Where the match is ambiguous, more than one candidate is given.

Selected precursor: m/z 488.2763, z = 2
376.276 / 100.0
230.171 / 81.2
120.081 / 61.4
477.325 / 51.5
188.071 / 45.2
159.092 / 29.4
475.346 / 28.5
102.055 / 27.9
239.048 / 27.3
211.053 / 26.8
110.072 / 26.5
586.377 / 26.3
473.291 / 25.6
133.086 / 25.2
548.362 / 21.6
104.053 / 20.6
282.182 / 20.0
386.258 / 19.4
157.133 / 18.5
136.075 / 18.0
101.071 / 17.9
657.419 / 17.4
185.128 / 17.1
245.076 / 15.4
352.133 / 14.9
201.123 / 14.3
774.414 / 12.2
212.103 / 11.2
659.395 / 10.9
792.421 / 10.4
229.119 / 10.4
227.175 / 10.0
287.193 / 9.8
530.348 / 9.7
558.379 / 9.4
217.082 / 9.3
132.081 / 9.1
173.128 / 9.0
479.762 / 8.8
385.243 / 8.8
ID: (tmt)-GVSLANW - tentative
Measured neutral mass: 974.538 Da
Ion assignments: b1 at 287.193, b2 at 386.258, b3 at 473.291, b4 at 586.377, b5 at 657.419, a4 at 558.379, precursor-NH3 2+ at 479.762, immonium W at 159.092, whole tag at 230.171

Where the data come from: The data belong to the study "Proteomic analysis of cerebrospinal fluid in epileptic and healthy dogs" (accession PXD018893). The sample originates from Canis lupus familiaris. Cerebrospinal fluid proteomes of healthy dogs, dogs with idiopathic epilepsy with or without antiepileptic medication, and dogs with seizures due to structural brain abnormalities were compared. Individual samples were TMT-labelled and multiplexed with a pooled internal standard. Recorded for this sample: material: cerebrospinal fluid. Protein cleavage by trypsin. Mass spectrometer used: Q Exactive Plus.